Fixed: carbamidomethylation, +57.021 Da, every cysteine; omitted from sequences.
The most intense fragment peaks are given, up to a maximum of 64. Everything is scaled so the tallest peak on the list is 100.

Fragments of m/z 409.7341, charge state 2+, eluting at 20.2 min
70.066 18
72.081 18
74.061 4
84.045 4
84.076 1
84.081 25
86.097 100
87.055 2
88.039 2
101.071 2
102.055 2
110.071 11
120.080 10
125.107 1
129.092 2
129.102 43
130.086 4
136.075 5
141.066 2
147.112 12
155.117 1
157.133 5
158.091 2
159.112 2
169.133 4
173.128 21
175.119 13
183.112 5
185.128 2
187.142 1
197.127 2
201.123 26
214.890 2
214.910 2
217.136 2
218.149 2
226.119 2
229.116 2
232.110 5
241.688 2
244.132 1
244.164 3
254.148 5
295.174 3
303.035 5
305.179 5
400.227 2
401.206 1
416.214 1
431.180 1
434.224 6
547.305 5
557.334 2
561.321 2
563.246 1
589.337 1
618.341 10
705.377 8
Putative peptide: LSAIESAK - 99%
Modified residues: none; Bonds covered: 7 of 7; Organism: Nasonia vitripennis; Measured neutral mass: 817.454 Da; Residues whose order the peaks leave open: none
Fragment matches:
mz,ion
84.045,immonium E-H2O
84.081,immonium K-NH3
86.097,immonium L/I
102.055,immonium E
129.102,y1-H2O
130.086,y1-NH3
147.112,y1
157.133,internal AI-CO
173.128,a2
183.112,b2-H2O
185.128,internal AI
201.123,b2
218.149,y2
244.164,a3
254.148,b3-H2O
305.179,y3
416.214,y4-H2O
434.224,y4
547.305,y5
618.341,y6
705.377,y7

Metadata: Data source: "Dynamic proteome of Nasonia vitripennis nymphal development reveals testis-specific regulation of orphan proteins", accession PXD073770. In terms of species, the sample is from Nasonia vitripennis. For digestion, trypsin was used. The measurements were made on Q Exactive HF.